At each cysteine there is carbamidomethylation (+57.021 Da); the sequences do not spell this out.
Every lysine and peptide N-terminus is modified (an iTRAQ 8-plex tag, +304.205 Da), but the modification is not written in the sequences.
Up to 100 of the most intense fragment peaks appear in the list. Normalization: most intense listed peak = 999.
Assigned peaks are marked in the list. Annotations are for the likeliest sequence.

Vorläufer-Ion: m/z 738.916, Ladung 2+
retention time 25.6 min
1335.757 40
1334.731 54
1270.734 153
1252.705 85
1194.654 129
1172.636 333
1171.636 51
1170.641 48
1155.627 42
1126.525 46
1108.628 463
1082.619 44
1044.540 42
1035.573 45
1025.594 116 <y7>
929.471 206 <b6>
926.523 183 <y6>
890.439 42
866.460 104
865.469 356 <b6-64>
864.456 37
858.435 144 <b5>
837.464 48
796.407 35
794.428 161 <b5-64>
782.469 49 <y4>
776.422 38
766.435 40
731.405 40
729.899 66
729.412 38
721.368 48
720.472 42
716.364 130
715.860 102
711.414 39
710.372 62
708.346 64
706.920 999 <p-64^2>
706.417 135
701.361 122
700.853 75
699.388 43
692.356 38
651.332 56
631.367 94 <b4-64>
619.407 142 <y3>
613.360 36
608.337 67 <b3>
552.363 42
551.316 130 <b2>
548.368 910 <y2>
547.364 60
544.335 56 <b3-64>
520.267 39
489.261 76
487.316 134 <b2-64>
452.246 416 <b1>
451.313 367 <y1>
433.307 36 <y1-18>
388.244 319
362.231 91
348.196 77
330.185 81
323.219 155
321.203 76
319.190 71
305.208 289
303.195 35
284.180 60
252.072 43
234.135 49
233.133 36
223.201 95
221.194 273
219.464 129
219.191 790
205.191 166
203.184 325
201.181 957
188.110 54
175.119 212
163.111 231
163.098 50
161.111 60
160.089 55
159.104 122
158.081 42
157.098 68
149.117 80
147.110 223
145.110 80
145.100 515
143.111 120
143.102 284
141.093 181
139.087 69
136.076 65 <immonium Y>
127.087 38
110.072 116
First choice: M[+15.9949]VGSYAPK
Reliability: 0.99
Chemical formula: C52[13C]14H109N15[15N]2O18S; Matched intensity: 32%; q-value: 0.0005; Peptide ends: one end was not made by the enzyme; Residues the ladder does not order: none

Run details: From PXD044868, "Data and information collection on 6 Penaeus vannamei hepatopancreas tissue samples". Material from Penaeus vannamei was analysed. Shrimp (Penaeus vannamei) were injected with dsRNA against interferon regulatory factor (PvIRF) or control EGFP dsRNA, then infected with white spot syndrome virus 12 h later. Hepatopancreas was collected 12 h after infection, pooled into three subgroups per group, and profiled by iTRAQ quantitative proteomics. Recorded for this sample: material: hepatopancreas; treatment: white spot syndrome virus infection; time: 12 h post infection. Digestion enzyme: trypsin. Measured on Q Exactive HF.